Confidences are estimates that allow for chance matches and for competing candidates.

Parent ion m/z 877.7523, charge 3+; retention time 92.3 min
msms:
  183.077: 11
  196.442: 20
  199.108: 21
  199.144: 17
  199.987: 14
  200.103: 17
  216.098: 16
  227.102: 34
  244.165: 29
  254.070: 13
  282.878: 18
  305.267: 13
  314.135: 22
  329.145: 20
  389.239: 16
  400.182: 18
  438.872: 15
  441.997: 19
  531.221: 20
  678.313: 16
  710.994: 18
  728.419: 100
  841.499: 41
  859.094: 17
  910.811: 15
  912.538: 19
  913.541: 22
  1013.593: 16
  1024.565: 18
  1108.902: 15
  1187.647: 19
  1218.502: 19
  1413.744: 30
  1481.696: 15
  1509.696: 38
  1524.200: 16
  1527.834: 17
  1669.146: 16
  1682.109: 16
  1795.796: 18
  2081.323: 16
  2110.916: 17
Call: AQEAMSQQSQEPESSTALPELLEK, 0.90
Molecular formula: C109H179N29O44S; Error: -1.2 ppm; Share of listed intensity explained: 44%; Bonds covered: 11 of 23; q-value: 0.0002; Protein's organism: Sparus aurata
Assignments:
183.077 b2-NH3
200.103 b2
314.135 internal PES
329.145 b3
389.239 y3
400.182 b4
531.221 b5
728.419 y6
841.499 y7
912.538 y8
913.541 y8 13C
1013.593 y9
1187.647 y11
1218.502 b11
1413.744 y13

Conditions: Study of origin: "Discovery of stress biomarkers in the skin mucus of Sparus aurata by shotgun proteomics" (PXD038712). The sample originates from Sparus aurata. The sample: material: skin mucus; treatment: hypoxia. Cleavage enzyme: trypsin. Instrument used: Q Exactive.